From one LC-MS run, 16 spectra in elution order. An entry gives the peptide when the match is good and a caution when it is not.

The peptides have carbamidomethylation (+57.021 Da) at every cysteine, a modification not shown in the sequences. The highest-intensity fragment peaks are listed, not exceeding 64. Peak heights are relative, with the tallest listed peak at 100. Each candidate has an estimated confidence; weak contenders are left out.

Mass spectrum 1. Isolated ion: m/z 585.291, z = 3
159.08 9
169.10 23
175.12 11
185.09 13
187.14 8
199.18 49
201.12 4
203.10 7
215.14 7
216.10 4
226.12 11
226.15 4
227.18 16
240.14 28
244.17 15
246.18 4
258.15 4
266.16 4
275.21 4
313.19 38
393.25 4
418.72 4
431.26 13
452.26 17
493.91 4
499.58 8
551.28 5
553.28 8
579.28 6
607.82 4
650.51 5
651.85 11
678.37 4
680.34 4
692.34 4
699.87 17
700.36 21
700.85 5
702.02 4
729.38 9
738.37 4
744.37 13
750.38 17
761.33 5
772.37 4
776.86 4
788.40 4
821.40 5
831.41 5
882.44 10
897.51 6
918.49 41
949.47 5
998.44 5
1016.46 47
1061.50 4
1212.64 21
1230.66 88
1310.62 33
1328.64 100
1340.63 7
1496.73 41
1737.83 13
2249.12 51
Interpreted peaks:
452.26	y4
1016.46	y9
1328.64	y12 +PSK
1496.73	y14 +PA
499.58	y14^3+
159.08	b2 +AS
258.15	b3 +V
266.16	y2-H2O
918.49	y9-H3PO4
998.44	y9-H2O
1230.66	y12-H3PO4
1310.62	y12-H2O
699.87	y14-H3PO4^2+
240.14	b3-H2O
169.10	internal PA
185.09	internal PS
226.15	internal KP
313.19	internal PSK
Best candidate: ASVPAPSKPATQS(+79.97)PAHK
How sure: good
Also possible: ASVPAPSKPAT(+79.97)QSPAHK (speculative)
Same sequence; the site is what is uncertain.
Theoretical neutral mass: 1752.8560 Da
Residues whose order the peaks leave open: A1-S2, P4-A5, P6-K8, P9-S13, P14-K17

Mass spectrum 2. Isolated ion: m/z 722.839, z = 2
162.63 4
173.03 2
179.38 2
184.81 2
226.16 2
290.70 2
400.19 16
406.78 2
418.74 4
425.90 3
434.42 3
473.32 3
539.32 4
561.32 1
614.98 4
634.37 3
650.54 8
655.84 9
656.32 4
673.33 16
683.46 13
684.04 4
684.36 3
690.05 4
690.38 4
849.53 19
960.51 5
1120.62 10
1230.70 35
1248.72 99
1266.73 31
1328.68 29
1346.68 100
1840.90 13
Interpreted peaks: none
Best candidate: no peptide assigned

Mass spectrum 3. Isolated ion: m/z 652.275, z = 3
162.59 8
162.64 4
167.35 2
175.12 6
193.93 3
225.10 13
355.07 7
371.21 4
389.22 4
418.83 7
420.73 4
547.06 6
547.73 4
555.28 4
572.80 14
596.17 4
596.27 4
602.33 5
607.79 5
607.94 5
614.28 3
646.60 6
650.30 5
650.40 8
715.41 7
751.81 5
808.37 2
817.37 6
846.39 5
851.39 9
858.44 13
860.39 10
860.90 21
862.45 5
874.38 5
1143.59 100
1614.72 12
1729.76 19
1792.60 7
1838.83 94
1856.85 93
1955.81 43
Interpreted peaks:
175.12	y1 +R
858.44	y8
1143.59	y10 +ER
225.10	b2 +HS
420.73	y8-H2O^2+
860.39	y16-H3PO4^2+
646.60	p-NH3^3+
Best candidate: HSS(+79.97)SSMDERPSPSPFAR
How sure: speculative
Also possible: HSSS(+79.97)SMDERPSPSPFAR (speculative); HSSSS(+79.97)MDERPSPSPFAR (speculative)
Same sequence; the site is what is uncertain.

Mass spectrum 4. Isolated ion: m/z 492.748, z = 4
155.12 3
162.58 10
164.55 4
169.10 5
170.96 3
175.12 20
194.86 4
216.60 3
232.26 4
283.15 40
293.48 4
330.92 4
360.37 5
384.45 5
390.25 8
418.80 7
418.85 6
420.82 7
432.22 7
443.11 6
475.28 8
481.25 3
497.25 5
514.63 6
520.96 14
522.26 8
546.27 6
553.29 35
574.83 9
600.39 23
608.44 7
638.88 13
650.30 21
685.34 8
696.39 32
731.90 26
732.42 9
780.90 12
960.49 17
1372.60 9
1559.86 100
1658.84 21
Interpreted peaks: none
Best candidate: unidentified

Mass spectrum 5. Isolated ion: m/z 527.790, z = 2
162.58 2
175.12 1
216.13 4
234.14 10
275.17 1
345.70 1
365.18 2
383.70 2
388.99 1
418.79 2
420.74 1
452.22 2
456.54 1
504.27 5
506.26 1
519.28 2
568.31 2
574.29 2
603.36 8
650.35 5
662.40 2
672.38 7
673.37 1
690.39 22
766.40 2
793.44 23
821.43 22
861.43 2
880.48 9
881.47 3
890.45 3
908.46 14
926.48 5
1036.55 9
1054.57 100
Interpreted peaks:
234.14	y2 +SK
365.18	y3 +M
452.22	y4 +S
603.36	b5
690.39	b6 +S
345.70	b6^2+
821.43	b7 +M
908.46	b8 +S
216.13	y2-H2O
672.38	b6-H2O
673.37	b6-NH3
890.45	b8-H2O
662.40	a6
793.44	a7
519.28	p-NH3^2+
1054.57	p
Best candidate: RVFSLSMSK
How sure: fair

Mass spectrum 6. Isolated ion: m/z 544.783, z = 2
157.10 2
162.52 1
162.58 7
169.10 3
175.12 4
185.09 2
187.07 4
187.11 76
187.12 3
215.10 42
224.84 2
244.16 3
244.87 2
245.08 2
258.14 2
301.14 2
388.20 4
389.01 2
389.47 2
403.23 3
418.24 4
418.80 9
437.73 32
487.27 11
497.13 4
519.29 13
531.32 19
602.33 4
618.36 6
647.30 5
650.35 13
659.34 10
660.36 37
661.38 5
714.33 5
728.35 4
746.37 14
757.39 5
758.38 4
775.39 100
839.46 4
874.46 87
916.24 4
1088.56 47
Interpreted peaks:
418.24	y3 +RDK
531.32	y4 +I
660.36	y5 +E
775.39	y6 +D
388.20	y6^2+
874.46	y7 +V
437.73	y7^2+
487.27	y8^2+ +V
215.10	b2 +DV
757.39	y6-H2O
187.11	a2
1088.56	p
245.08	internal DE
Best candidate: DVVDEIRDK
How sure: good
Theoretical neutral mass: 1087.5510 Da
Residues whose order the peaks leave open: R7-K9

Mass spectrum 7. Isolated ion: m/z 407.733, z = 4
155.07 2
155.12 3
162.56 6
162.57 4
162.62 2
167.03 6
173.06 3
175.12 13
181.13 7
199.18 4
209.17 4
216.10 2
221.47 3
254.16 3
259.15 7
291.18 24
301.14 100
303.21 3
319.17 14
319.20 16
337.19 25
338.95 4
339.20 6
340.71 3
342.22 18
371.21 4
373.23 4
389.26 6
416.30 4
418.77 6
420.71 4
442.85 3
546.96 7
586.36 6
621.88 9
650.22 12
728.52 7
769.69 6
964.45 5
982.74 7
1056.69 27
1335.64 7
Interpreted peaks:
175.12	y1 +R
303.21	y2 +K
416.30	y3 +L
728.52	y6 +KLA
1056.69	y9 +SQI
586.36	y10^2+ +D
621.88	y11^2+ +A
Best candidate: VGDNADSQIKLALKR
How sure: firm
Theoretical neutral mass: 1626.9053 Da
Residues whose order the peaks leave open: V1-N4, S7-I9, K10-A12

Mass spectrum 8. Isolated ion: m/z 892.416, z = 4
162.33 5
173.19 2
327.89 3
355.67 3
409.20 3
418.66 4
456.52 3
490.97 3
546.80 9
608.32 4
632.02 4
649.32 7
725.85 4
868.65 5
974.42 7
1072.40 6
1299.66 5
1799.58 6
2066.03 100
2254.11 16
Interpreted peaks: none
Best candidate: unidentified

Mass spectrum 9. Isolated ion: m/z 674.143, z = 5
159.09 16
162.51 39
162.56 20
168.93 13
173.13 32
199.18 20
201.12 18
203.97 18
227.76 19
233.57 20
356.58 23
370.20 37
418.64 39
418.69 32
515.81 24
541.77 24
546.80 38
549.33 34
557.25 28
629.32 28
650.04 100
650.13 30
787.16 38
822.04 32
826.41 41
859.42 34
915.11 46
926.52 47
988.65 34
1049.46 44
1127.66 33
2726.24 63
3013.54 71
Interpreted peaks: none
Best candidate: no peptide assigned

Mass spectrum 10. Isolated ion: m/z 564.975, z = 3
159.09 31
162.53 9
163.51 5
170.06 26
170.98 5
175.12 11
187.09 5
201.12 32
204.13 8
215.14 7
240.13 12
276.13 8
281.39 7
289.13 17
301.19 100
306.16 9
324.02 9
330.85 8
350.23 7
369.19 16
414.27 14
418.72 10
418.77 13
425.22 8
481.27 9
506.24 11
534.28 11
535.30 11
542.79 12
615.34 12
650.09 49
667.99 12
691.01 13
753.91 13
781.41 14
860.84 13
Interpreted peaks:
204.13	y2 +GK
301.19	y3 +P
414.27	y4 +L
753.91	y13^2+
306.16	a2
159.09	W immonium
Best candidate: WFQQKYDGIILPGK
How sure: good
Theoretical neutral mass: 1691.9035 Da
Residues whose order the peaks leave open: F2-I10, G13-K14

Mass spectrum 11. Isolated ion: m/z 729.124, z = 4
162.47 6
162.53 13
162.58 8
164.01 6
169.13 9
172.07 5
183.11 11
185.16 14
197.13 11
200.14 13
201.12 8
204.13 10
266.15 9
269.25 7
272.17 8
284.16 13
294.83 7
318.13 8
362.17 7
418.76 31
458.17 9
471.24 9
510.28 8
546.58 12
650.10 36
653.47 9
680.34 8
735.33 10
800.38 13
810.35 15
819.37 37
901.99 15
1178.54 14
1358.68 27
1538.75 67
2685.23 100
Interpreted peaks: none
Best candidate: no peptide assigned

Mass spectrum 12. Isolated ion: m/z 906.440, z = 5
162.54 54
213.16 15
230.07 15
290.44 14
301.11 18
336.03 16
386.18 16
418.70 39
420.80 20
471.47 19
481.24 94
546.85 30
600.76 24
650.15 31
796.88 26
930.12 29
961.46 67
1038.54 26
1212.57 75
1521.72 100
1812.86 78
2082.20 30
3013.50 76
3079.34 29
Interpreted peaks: none
Best candidate: not identified

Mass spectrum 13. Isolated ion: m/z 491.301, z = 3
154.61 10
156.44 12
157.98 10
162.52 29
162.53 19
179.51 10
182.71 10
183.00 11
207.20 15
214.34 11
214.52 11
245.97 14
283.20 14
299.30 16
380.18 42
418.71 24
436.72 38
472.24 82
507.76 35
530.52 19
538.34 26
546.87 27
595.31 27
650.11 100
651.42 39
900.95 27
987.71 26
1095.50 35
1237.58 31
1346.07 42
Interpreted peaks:
595.31	y5
538.34	b6
651.42	b7 +L
Best candidate: KIGAPALLLYVDAK
How sure: tentative

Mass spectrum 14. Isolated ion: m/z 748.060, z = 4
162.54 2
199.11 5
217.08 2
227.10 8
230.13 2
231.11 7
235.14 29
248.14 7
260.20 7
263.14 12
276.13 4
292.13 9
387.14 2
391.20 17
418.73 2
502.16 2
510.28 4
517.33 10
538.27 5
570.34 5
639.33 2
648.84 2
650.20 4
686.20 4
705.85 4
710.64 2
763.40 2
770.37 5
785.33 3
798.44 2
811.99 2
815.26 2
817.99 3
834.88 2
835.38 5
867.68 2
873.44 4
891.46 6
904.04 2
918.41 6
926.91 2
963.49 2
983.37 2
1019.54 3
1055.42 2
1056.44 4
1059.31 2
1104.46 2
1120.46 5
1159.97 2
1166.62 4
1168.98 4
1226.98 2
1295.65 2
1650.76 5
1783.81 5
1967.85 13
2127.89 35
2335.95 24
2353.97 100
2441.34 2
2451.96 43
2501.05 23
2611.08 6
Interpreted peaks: none
Best candidate: none found

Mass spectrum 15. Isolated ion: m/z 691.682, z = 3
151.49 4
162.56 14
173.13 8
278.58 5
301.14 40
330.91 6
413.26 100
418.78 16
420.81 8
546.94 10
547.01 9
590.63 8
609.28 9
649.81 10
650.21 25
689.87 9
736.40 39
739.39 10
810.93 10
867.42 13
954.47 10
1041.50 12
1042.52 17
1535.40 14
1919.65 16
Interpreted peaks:
736.40	y7
954.47	y9 +SM
1041.50	y10 +S
173.13	a2
Best candidate: VTIAQGYDALSSMANIAGYK
How sure: tentative

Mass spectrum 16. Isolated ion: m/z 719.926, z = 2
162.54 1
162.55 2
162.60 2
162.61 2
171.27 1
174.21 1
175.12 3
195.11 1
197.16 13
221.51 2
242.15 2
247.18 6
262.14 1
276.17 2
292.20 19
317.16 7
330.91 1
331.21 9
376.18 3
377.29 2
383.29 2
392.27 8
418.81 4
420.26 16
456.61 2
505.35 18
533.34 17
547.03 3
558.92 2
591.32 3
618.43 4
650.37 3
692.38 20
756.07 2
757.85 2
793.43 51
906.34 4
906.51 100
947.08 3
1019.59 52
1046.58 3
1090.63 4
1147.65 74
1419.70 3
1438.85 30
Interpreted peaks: none
Best candidate: unidentified

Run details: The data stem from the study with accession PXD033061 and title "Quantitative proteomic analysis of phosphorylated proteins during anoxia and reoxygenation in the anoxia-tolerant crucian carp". Origin (species): Carassius carassius. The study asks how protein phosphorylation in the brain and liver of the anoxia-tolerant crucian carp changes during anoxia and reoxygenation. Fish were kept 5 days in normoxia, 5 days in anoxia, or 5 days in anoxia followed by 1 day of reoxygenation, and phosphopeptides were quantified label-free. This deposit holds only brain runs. Proteolysis: trypsin. Mass spectrometer: Q Exactive.